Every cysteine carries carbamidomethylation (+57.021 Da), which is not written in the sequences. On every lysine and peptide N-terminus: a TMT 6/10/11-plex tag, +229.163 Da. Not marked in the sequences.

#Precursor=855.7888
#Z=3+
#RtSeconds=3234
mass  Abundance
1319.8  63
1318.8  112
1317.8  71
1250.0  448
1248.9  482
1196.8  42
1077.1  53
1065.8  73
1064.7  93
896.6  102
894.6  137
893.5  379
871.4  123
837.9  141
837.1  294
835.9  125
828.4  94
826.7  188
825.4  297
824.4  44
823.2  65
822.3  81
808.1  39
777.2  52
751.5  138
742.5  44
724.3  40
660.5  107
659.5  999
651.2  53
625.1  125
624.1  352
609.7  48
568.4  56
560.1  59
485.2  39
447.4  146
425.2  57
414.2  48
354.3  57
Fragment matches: 414.2 (y4); 485.2 (y5); 825.4 (y9); 896.6 (y10); 1064.7 (y12); 1248.9 (y14); 837.1 (y18²⁺); 822.3 (b5); 893.5 (b6); 447.4 (b6²⁺); 560.1 (b8²⁺); 624.1 (b9²⁺); 1317.8 (b10); 659.5 (b10²⁺); 871.4 (b15²⁺); 742.5 (b12-H2O²⁺); 826.7 (b14-H2O²⁺); 751.5 (b4 or b12²⁺); 828.4 (y18-H2O²⁺ or y18-NH3²⁺); 894.6 (b6 13C); 1065.8 (y12 13C); 1250.0 (y14 13C)
Proposed peptides:
- QQHQAAPQQAPSPAAPGSVAPAAR | probable, 90%
Calculated mass: 2564.3411 Da
Precursor mass error: +1.4 ppm
Share of listed intensity explained: 79%
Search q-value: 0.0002
Source protein: F-box domain-containing protein (PAPYR_2684, A0ABQ8UNU8)
Taxon: Paratrimastix pyriformis
Observed mass: 2564.345 Da
Residues the ladder does not order: Q1-A5, P7-Q8, P11-S12, P13-A14, P16-V19, P21-R24

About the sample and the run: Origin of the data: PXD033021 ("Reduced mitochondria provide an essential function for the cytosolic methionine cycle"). Biological source: Paratrimastix pyriformis. Conditions of this sample: material: cells; tmt channels: differential centrifugation subcellular fractions (LOPIT). The enzyme used for digestion was trypsin. Acquired on Orbitrap Fusion with CID. Expect fragment mass errors of up to 0.5 m/z.